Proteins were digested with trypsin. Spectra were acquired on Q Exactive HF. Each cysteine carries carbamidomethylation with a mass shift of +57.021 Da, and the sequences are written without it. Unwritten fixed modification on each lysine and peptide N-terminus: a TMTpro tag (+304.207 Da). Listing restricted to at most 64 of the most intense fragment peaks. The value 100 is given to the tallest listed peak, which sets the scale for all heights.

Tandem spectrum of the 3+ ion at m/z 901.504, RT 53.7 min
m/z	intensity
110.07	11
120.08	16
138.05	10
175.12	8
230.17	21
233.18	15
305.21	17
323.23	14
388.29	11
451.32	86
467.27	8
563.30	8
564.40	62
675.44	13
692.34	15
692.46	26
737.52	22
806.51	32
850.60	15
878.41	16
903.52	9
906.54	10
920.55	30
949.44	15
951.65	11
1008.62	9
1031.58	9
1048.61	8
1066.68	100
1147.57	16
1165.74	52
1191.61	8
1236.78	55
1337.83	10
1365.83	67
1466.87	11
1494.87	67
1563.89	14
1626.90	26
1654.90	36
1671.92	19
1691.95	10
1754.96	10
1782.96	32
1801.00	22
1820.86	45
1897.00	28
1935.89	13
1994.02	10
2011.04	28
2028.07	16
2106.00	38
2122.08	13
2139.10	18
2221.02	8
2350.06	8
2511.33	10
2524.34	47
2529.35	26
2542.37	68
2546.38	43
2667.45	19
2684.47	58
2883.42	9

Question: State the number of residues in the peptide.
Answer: Length: 15 residues.

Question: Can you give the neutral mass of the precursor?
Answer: The m/z less the proton mass (1.00728), all multiplied by 3, is 2701.490 Da.

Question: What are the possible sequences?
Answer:
- KLTDVAEECQNNQLK - 99%

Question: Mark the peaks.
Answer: whole tag 305.21 | y1 451.32 | y2 564.40 | y3-17 675.44 | y3 692.46 | b1 737.52 | y4 806.51 | b2 850.60 | y5-17 903.52 | y5 920.55 | b3 951.65 | y6-17 1031.58 | y6 1048.61 | b4 1066.68 | b5 1165.74 | y7-17 1191.61 | b6 1236.78 | a7 1337.83 | b7 1365.83 | a8 1466.87 | b8 1494.87 | a9 1626.90 | b9 1654.90 | a10 1754.96 | b10 1782.96 | b11 1897.00 | b12-17 1994.02 | b12 2011.04 | b13-17 2122.08 | b13 2139.10